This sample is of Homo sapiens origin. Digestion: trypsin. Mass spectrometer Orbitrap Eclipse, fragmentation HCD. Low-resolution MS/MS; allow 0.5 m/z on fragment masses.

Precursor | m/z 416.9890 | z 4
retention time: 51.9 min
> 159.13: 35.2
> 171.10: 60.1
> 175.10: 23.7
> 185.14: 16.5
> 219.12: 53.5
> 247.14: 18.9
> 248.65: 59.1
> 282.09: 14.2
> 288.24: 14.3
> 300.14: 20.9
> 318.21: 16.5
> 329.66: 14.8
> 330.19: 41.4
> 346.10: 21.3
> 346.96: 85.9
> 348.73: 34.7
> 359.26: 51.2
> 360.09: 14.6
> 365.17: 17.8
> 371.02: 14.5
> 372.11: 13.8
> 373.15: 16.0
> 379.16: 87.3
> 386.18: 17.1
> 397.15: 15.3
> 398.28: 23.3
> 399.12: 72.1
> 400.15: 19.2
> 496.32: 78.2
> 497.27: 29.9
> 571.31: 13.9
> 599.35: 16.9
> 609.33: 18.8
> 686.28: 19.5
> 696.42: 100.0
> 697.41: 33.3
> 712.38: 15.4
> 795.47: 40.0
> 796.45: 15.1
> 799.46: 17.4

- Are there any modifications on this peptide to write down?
  No modification to report.

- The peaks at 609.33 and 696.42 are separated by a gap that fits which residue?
  With a residue mass of 87.03, serine (S) matches the gap of 87.09.

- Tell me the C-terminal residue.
  Residue: arginine (R).

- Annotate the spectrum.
  175.10	y1
248.65	y4++
288.24	y2
348.73	y6++
359.26	y3
360.09	y3 13C
379.16	b6++
398.28	y7++
496.32	y4
497.27	y4 13C
571.31	b5
609.33	y5
696.42	y6
697.41	y6 13C
795.47	y7
796.45	y7 13C

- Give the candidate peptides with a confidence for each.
  ASQRQWLVSIHAIR
Estimated confidence: 0.99

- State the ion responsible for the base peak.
  The peak at m/z 696.42 is y6: the last 6 residues (SIHAIR), charge 1+.

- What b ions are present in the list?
  b5 and b6.

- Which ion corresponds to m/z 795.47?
  m/z 795.47 is identified as y7, representing the last 7 residues (VSIHAIR), charge 1+.

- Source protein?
  Protein phosphatase 1F (PPM1F, P49593), residues 150 to 163.